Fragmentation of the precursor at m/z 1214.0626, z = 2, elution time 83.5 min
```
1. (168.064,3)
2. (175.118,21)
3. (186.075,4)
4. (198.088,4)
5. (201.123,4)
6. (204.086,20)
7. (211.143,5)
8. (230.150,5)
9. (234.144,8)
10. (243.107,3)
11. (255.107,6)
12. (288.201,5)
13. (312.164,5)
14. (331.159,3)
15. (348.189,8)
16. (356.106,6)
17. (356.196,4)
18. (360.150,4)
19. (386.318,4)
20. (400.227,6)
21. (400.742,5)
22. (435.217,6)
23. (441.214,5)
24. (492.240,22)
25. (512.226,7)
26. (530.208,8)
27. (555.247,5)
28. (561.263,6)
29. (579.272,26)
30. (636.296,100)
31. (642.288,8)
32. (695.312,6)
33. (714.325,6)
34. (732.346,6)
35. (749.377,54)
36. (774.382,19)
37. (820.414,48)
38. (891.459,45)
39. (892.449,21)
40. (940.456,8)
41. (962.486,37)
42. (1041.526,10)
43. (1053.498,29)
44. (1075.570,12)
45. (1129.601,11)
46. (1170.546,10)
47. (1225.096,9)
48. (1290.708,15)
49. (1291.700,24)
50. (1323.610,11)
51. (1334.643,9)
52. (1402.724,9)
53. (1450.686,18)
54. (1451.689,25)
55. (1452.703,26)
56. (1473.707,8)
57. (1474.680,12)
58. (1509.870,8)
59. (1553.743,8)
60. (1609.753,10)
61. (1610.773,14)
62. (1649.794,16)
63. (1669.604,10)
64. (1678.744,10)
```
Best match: SGVGGGTGSASGTSSSDLAAALGSGSNSK
Estimated probability: 99%
Modified residues: none; Chemical formula: C94H159N31O44; Theoretical neutral mass: 2426.1157 Da; Precursor mass error: -2.1 ppm; Matched intensity: 48%; Bond coverage: 13 of 28; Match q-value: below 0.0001; Protein match: 26S proteasome non-ATPase regulatory subunit 1 (A0A5K4FCI3); Position in protein: 1018-1046; Precursor neutral mass: 2426.111 Da; Order not fixed by the main ion series: G2-S11, G12-T13, S14-D17, S28-K29
Annotation:
  234.144 y2 +SK
  348.189 y3 +N
  435.217 y4 +S
  492.240 y5 +G
  579.272 y6 +S
  636.296 y7 +G
  749.377 y8 +L
  820.414 y9 +A
  962.486 y11 +AA
  1075.570 y12 +L
  1451.689 y16
  1609.753 y18 +GT
  1170.546 y28^2
  1678.744 b21
  331.159 y3-NH3
  561.263 y6-H2O
  732.346 y8-NH3
  555.247 b8-H2O
  642.288 b9-H2O
  1452.703 y16 iso1

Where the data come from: The sample analysed here came from Schistosoma mansoni. Recorded for this sample: material: male posterior third (back end); time: adult, 45 days after mouse infection; sex: male. Proteins were proteolysed with trypsin.